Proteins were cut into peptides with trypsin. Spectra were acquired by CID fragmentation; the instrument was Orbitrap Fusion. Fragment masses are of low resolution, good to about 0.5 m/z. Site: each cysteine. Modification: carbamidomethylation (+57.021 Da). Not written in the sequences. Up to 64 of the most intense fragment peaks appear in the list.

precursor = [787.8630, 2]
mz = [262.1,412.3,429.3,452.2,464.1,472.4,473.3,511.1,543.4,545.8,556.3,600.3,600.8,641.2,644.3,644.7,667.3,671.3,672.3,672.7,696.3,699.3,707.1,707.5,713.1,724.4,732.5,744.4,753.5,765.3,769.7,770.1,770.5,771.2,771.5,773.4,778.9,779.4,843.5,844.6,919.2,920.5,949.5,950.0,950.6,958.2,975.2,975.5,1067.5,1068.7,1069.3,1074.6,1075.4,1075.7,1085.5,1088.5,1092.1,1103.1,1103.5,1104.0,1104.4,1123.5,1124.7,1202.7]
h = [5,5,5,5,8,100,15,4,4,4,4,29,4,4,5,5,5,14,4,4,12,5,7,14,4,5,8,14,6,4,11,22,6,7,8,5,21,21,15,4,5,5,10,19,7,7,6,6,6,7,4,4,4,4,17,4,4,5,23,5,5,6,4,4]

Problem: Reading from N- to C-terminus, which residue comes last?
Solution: Arginine, written R.

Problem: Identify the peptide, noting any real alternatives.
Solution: LASTDEDGDAQPLSR [firm]

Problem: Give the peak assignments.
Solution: 262.1 -> y2; 472.4 -> y4; 600.3 -> y5; 671.3 -> y6; 843.5 -> y8; 1202.7 -> y11; 696.3 -> y13 2+; 732.5 -> b7; 975.5 -> b10; 1103.5 -> b11; 771.5 -> b8-H2O; 1085.5 -> b11-H2O; 778.9 -> p-H2O 2+; 473.3 -> y4 M+1; 672.3 -> y6 M+1; 844.6 -> y8 M+1